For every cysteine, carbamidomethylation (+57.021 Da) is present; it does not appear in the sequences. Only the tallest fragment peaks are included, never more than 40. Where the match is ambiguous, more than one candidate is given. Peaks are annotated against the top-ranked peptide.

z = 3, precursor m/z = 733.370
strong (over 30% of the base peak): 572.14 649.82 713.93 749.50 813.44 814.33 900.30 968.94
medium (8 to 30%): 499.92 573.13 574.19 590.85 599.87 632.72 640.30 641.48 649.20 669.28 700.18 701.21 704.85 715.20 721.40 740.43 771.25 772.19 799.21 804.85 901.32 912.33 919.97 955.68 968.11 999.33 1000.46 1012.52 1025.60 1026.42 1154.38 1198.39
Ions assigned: 572.14 -> y5; 700.18 -> y6 +Q; 771.25 -> y7 +A; 900.30 -> y8 +E; 999.33 -> y9 +V; 919.97 -> y17^2; 799.21 -> b8; 1198.39 -> b12; 599.87 -> b12^2; 649.82 -> b13^2 +V; 713.93 -> b14^2 +E; 749.50 -> b15^2 +A; 813.44 -> b16^2 +Q; 968.94 -> b19^2 +PNV; 1026.42 -> b20^2 +D; 640.30 -> b13-H2O^2; 704.85 -> b14-H2O^2; 740.43 -> b15-H2O^2; 701.21 -> y6 iso1; 772.19 -> y7 iso1; 901.32 -> y8 iso1; 1000.46 -> y9 iso1
Peptide candidates: {"SSLATMAHAQSLVEAQPNVDK isolated at M+1": "90%"}
Modified residues: none
Molecular formula: C92H153N27O33S
Explained intensity: 70%

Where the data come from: Protein cleavage by trypsin. The experiment used CID for fragmentation. The fragment scans are low resolution (about ±0.5 m/z).